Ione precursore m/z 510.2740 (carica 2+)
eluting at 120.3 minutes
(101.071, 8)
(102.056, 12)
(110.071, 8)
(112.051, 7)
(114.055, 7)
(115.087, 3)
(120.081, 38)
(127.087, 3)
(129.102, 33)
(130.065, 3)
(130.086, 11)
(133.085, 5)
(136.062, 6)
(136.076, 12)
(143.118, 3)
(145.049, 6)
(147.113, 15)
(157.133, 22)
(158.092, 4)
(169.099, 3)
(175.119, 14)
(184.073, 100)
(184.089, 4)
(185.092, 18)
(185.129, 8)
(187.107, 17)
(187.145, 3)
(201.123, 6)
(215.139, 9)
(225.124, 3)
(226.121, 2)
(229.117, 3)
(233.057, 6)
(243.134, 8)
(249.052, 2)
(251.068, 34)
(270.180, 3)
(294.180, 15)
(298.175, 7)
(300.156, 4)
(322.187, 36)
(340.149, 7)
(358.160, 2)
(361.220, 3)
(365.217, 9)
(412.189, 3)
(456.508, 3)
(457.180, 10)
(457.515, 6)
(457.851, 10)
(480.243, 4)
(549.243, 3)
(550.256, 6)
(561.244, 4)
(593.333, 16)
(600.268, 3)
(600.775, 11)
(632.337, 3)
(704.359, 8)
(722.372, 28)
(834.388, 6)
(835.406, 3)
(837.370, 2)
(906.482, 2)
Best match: [Acetyl]-AALELDAFK
Reliability: 0.99
Other contenders: none close
Elemental formula: C47H74N10O15; Monoisotopic mass: 1018.5335 Da; Explained intensity: 36%; Bond coverage: 8 of 8; Protein: Serine/threonine-protein phosphatase (D9Q98_005468, A0A9D4TM39); Protein's organism: Chlorella vulgaris
Marked peaks: 120.081 = imm F; 129.102 = y1-H2O; 722.372 = y6; 185.092 = b2; 593.333 = y5; 147.113 = y1; 294.180 = y2; 102.056 = imm E; 130.086 = y1-NH3; 365.217 = y3; 704.359 = y6-H2O; 298.175 = b3; 114.055 = b1; 340.149 = internal ELD-H2O; 480.243 = y4; 300.156 = internal LDA; 270.180 = a3; 906.482 = y8; 358.160 = internal ELD

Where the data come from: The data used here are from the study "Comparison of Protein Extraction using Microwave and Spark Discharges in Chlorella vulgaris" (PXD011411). The sample analysed here came from Chlorella vulgaris. Experimental condition: material: whole cells; treatment: spark discharge; extract: pellet; time: directly processed. Proteolysis: trypsin. These are HCD spectra acquired on Q Exactive.